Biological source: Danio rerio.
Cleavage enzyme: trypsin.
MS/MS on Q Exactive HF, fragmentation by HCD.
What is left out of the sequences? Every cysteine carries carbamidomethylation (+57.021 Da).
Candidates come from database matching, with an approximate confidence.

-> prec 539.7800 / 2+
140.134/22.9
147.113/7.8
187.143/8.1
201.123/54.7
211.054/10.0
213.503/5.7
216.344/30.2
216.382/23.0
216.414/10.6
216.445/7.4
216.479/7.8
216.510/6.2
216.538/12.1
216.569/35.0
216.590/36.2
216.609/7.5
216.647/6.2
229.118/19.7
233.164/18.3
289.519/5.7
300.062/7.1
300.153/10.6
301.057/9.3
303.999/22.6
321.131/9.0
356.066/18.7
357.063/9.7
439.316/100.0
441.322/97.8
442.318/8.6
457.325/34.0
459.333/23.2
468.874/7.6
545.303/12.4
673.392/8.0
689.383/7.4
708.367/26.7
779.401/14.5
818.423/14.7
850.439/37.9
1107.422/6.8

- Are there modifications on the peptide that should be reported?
  Modifications to report: none.

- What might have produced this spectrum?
  DIAAYIEQR
Conf.: confident

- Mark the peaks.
  545.303 y4+ | 708.367 y5+ | 779.401 y6+ | 850.439 y7+ | 229.118 b2+ | 300.153 b3+ | 201.123 a2+

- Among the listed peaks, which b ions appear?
  b2 and b3.